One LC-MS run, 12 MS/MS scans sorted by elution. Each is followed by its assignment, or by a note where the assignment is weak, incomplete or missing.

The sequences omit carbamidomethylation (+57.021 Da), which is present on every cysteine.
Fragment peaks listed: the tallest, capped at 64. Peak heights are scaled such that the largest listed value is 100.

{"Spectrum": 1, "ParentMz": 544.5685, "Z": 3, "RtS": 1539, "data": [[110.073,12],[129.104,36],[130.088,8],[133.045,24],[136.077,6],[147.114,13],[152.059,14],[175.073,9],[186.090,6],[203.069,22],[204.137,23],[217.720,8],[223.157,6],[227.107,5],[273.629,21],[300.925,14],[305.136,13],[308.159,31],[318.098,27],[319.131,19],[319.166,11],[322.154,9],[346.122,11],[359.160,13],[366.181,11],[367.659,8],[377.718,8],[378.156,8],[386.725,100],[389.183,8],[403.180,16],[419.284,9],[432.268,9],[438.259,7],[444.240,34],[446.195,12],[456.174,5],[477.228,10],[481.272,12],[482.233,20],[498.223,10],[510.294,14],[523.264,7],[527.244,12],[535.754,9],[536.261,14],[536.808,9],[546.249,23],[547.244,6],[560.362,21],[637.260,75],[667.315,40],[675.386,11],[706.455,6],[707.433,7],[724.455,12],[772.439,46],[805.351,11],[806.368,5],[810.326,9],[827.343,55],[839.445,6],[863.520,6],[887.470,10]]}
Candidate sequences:
1. SH[Oxidation]HVCPACGQYDGK [very low]
2. SHH[Oxidation]VCPACGQYDGK [very low]
Positional isomers that this scan does not fully resolve.
Marked peaks, assuming the first:
147.114 → y1
204.137 → y2
319.166 → y3
482.233 → y4
667.315 → y6
827.343 → y7
498.223 → y9++
378.156 → b3
477.228 → b4
637.260 → b5
319.131 → b5++
367.659 → b6++
805.351 → b7
403.180 → b7++
129.104 → y1-H2O
130.088 → y1-NH3
810.326 → y7-NH3
346.122 → int(CGQ)
110.073 → immonium H
133.045 → immonium C(cam)
136.077 → immonium Y

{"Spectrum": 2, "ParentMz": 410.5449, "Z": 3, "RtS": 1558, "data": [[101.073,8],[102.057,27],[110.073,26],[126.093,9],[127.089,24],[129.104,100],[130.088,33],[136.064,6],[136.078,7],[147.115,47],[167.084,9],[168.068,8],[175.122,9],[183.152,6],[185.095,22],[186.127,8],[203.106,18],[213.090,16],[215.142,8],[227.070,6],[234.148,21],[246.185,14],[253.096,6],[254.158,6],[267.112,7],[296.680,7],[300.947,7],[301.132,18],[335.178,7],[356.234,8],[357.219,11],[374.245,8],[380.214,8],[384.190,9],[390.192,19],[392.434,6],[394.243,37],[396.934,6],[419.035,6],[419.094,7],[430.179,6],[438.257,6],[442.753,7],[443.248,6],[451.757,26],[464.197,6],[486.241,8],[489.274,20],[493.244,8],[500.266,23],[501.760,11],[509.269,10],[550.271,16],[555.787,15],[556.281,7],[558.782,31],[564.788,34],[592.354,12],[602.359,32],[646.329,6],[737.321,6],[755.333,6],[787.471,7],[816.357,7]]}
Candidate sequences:
1. TEDN[Ammonia-loss]GKLDQVK [medium]
Marked peaks:
147.115 → y1
246.185 → y2
374.245 → y3
489.274 → y4
602.359 → y5
787.471 → y7
394.243 → y7++
442.753 → y8++
500.266 → y9++
564.788 → y10++
129.104 → y1-H2O
130.088 → y1-NH3
356.234 → y3-H2O
357.219 → y3-NH3
555.787 → y10-H2O++
213.090 → b2-H2O
203.106 → a2
101.073 → immonium Q
102.057 → immonium E

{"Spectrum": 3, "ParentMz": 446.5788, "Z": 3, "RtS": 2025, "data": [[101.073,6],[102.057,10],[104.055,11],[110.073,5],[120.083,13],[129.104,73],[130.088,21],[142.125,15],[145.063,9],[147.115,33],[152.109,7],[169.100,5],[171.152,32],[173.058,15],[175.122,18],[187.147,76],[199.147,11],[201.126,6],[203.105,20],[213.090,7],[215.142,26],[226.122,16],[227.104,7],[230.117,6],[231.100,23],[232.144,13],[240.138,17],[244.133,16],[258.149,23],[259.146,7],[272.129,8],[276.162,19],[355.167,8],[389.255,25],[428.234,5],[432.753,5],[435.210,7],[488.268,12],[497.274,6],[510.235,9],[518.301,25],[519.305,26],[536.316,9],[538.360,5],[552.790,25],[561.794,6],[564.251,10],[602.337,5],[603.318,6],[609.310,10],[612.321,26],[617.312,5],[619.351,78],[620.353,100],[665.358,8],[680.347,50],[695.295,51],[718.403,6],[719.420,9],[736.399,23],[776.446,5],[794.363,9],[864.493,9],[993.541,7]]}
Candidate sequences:
1. LTEEKAEFIEK via the M+1 peak [high]
Mods: none; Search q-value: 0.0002
Marked peaks:
147.115 → y1
276.162 → y2
536.316 → y4
665.358 → y5
736.399 → y6
864.493 → y7
432.753 → y7++
993.541 → y8
497.274 → y8++
561.794 → y9++
612.321 → y10++
215.142 → b2
129.104 → y1-H2O
130.088 → y1-NH3
258.149 → y2-H2O
518.301 → y4-H2O
488.268 → y8-H2O++
552.790 → y9-H2O++
603.318 → y10-H2O++
187.147 → a2
102.057 → immonium E
120.083 → immonium F
519.305 → y4-H2O iso1

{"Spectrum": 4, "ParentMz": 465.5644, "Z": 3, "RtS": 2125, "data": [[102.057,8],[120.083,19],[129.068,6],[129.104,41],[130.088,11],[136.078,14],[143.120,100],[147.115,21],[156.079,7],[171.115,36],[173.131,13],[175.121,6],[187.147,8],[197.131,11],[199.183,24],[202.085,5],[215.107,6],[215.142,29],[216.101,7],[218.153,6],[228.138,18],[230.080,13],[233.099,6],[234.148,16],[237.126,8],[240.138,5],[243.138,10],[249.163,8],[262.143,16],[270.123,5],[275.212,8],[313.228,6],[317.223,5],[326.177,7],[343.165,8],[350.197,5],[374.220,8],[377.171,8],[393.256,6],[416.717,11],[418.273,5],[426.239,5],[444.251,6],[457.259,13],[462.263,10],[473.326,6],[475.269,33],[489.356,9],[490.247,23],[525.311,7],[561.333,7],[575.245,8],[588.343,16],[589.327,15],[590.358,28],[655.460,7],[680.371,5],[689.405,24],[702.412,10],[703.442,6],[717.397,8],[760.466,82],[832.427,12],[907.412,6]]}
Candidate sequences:
1. LIEMCEKPMDK via the M+1 peak [very low]
Marked peaks:
147.115 → y1
262.143 → y2
907.412 → y7
130.088 → y1-NH3
575.245 → y9-H2O++
199.183 → a2

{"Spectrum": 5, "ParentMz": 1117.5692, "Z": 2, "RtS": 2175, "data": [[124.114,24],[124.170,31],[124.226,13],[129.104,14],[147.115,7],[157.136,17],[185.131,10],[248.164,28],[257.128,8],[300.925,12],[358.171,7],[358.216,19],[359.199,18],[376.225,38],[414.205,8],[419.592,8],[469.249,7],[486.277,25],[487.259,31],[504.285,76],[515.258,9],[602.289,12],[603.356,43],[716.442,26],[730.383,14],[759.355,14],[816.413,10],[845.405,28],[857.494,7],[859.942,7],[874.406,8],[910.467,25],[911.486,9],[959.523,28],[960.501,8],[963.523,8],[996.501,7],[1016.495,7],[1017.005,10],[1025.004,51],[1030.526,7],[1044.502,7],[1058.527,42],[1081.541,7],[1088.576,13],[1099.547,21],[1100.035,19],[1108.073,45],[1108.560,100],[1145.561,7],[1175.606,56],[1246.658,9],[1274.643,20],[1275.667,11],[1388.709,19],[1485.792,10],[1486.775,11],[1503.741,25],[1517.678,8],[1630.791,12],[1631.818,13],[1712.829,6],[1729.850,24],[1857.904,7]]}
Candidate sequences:
1. AIGGDTSKDNVSENELVQQTK via the M+1 peak [high]
Mods: none; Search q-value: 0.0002
Marked peaks:
147.115 → y1
248.164 → y2
376.225 → y3
504.285 → y4
603.356 → y5
716.442 → y6
959.523 → y8
1088.576 → y9
1175.606 → y10
1388.709 → y12
1503.741 → y13
1631.818 → y14
816.413 → y14++
859.942 → y15++
910.467 → y16++
996.501 → y18++
1025.004 → y19++
1081.541 → y20++
185.131 → b2
414.205 → b5
515.258 → b6
602.289 → b7
730.383 → b8
845.405 → b9
1058.527 → b11
1145.561 → b12
1517.678 → b15
759.355 → b15++
1630.791 → b16
1729.850 → b17
1857.904 → b18
129.104 → y1-H2O
358.216 → y3-H2O
359.199 → y3-NH3
486.277 → y4-H2O
487.259 → y4-NH3
1016.495 → y19-NH3++
1712.829 → b17-NH3
157.136 → a2
1030.526 → a11
1108.073 → p-H2O++
1108.560 → p-NH3++
257.128 → int(QQ)
1017.005 → y19-NH3++ iso1

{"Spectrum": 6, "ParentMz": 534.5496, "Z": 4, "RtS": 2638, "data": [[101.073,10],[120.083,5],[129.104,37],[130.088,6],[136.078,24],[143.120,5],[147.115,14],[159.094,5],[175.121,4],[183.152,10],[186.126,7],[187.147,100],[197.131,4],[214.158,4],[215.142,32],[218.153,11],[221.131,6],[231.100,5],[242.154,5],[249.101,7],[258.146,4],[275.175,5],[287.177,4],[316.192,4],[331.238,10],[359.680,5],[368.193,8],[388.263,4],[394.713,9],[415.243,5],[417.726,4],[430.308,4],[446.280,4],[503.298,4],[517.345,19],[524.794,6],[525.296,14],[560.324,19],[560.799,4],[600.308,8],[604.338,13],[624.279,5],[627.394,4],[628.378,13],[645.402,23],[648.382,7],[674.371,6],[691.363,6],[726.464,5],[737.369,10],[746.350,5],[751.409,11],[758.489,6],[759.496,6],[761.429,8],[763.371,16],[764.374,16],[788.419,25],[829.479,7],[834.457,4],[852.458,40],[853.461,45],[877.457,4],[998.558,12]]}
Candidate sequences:
1. LN[Deamidated]GSHAGVLTGKPIPMGGSLAR via the M+1 peak [fairly high]
Mods: deamidation on N2
Marked peaks:
175.121 → y1
446.280 → y4
503.298 → y5
560.324 → y6
691.363 → y7
788.419 → y8
394.713 → y8++
998.558 → y10
674.371 → y21+++
737.369 → b8
258.146 → a3

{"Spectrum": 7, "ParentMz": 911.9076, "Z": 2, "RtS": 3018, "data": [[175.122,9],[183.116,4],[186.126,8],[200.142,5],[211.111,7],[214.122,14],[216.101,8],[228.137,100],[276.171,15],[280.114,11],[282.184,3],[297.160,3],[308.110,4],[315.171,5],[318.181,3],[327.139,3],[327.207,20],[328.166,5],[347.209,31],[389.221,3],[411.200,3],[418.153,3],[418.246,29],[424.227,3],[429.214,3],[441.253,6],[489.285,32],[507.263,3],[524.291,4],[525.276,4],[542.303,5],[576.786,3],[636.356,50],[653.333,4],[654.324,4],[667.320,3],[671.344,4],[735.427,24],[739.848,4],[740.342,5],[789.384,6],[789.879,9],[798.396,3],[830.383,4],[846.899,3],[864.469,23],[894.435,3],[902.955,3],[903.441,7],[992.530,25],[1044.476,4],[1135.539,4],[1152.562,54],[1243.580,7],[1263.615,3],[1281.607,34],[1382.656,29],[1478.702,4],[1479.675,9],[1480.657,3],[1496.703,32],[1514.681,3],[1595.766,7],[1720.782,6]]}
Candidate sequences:
1. CFN[Deamidated]GVAQDVYDYAGGGK via the M+1 peak [medium]
Marked peaks:
318.181 → y4
389.221 → y5
667.320 → y7
830.383 → y8
1044.476 → y10
1243.580 → y12
1514.681 → y15
308.110 → b2
186.126 → y2-H2O
1382.656 → y14-NH3
1496.703 → y15-H2O
280.114 → a2

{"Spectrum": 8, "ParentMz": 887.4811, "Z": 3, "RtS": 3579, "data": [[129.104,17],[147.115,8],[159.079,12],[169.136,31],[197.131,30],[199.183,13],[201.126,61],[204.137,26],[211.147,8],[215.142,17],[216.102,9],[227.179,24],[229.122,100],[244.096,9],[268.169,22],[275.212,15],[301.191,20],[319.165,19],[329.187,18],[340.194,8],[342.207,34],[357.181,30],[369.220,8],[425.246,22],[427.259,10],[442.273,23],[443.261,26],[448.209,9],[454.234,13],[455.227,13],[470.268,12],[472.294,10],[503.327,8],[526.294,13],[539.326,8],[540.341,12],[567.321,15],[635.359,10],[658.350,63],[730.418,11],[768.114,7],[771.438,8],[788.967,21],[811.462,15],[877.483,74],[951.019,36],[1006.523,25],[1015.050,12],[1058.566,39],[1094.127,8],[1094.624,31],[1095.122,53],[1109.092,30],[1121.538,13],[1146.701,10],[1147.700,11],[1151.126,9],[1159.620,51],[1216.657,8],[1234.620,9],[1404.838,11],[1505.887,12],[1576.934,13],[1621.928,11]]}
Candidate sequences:
1. DLITTSQFPGTTLDRIEIPLEDGK via the M+1 peak [high]
Mods: none; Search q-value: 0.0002
Marked peaks:
147.115 → y1
204.137 → y2
319.165 → y3
448.209 → y4
658.350 → y6
771.438 → y7
877.483 → y16++
951.019 → y17++
1015.050 → y18++
1058.566 → y19++
1109.092 → y20++
1159.620 → y21++
229.122 → b2
342.207 → b3
443.261 → b4
129.104 → y1-H2O
425.246 → b4-H2O
526.294 → b5-H2O
201.126 → a2
159.079 → int(GT)
197.131 → int(IT-H2O)
199.183 → int(LI-CO)
211.147 → int(IP)
215.142 → int(IT)
216.102 → int(SQ)
227.179 → int(LI)
340.194 → int(EIP)
357.181 → int(PGTT)
470.268 → int(PGTTL)

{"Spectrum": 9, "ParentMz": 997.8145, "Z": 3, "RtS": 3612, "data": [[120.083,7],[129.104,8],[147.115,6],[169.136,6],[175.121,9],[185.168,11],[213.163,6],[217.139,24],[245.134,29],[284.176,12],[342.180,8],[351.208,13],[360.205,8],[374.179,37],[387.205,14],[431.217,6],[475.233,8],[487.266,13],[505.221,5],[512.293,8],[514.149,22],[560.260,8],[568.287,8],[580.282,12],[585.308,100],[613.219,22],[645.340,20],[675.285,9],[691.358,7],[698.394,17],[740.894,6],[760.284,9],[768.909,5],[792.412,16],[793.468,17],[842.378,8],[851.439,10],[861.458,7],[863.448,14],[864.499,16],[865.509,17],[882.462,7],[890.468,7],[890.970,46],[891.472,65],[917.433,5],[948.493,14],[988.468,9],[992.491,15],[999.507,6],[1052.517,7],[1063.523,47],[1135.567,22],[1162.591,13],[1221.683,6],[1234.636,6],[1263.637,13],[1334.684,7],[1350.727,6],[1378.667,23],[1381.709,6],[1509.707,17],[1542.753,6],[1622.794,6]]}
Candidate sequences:
1. KYGYDTNPIGGFEEDQLAEAFGLDANR via the M+1 peak [fairly high]
Mods: none; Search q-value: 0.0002
Marked peaks:
175.121 → y1
360.205 → y3
475.233 → y4
645.340 → y6
792.412 → y7
863.448 → y8
992.491 → y9
1063.523 → y10
842.378 → b7
1052.517 → b9
120.083 → immonium F

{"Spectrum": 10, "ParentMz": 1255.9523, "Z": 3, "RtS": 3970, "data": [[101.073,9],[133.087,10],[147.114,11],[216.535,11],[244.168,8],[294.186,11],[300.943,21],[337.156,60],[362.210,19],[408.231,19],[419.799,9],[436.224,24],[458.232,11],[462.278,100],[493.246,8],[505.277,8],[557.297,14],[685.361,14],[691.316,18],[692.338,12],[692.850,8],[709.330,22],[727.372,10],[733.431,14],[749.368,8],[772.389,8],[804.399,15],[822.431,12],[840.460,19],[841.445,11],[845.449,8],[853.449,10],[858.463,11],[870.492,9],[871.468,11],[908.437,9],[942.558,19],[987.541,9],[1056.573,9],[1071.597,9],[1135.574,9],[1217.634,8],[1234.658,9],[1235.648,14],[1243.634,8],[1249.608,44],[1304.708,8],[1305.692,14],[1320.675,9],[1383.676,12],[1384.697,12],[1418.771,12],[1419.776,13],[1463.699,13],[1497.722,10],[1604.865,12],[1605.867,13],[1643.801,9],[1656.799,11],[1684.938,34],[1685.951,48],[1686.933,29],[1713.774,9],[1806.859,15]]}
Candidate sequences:
1. QPQVGDTIADQ[Deamidated]IAEQLELTSENPDDWHSAIPAFK via the M+1 peak [medium]
2. QPQVGDTIADQIAEQ[Deamidated]LELTSENPDDWHSAIPAFK via the M+1 peak [very low]
3. Q[Deamidated]PQVGDTIADQIAEQLELTSENPDDWHSAIPAFK via the M+1 peak [very low]
Marked peaks, assuming the first:
147.114 → y1
294.186 → y2
462.278 → y4
733.431 → y7
870.492 → y8
1056.573 → y9
1383.676 → y12
692.338 → y12++
1497.722 → y13
749.368 → y13++
1249.608 → y22++
1463.699 → y26++
1656.799 → y30++
337.156 → b3-NH3
436.224 → b4-NH3
493.246 → b5-NH3
709.330 → b7-NH3
1320.675 → b13-H2O
101.073 → a1

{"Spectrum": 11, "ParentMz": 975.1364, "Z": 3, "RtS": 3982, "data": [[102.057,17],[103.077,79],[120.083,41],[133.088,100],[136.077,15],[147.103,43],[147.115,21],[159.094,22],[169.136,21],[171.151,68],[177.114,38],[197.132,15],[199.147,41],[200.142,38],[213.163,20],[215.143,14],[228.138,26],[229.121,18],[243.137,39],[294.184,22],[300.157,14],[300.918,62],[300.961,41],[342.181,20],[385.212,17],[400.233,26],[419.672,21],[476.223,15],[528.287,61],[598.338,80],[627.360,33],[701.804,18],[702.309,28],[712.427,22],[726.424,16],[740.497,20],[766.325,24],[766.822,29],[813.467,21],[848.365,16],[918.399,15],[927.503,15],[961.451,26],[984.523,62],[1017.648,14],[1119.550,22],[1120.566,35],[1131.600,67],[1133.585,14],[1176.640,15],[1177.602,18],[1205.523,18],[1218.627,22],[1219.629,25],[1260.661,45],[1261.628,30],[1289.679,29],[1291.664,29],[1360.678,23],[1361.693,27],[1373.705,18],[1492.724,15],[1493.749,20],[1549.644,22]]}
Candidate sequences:
1. GFDDYHIIDENTEIEFGNSVVSFFK via the M+1 peak [high]
Mods: none; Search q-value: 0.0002
Marked peaks:
147.115 → y1
294.184 → y2
528.287 → y4
627.360 → y5
726.424 → y6
927.503 → y8
984.523 → y9
1131.600 → y10
848.365 → b7
961.451 → b8
1205.523 → b10
701.804 → b12-H2O++
766.325 → b13-H2O++
766.822 → b13-NH3++
102.057 → immonium E
120.083 → immonium F
136.077 → immonium Y
702.309 → b12-H2O++ iso1

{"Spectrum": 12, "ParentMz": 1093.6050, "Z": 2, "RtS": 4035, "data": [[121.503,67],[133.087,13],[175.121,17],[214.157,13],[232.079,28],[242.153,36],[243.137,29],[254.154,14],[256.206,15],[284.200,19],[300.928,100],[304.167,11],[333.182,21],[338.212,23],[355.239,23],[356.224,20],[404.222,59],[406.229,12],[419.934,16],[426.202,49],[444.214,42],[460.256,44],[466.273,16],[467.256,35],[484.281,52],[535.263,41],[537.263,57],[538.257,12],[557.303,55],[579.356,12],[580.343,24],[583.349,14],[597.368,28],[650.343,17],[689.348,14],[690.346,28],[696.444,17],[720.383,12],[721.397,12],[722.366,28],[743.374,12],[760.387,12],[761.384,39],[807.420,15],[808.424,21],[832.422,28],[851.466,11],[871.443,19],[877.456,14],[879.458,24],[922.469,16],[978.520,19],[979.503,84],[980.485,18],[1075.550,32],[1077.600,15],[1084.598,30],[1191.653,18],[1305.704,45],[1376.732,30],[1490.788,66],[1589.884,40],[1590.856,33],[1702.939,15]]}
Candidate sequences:
1. QLLEIVNANVIGTVFN[Deamidated]GVER [high]
Mods: deamidation on N16; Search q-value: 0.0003
Marked peaks:
175.121 → y1
304.167 → y2
460.256 → y4
722.366 → y6
922.469 → y8
979.503 → y9
1191.653 → y11
1305.704 → y12
1376.732 → y13
1490.788 → y14
1702.939 → y16
242.153 → b2
355.239 → b3
484.281 → b4
597.368 → b5
696.444 → b6
1075.550 → y10-NH3
338.212 → b3-NH3
466.273 → b4-H2O
467.256 → b4-NH3
579.356 → b5-H2O
580.343 → b5-NH3
1077.600 → b10-NH3
214.157 → a2
1084.598 → p-H2O++
356.224 → int(LLE)

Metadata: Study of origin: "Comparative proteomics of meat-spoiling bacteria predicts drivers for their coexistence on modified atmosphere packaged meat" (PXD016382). Digestion: trypsin. Instrument = Q Exactive HF-X; fragmentation = HCD.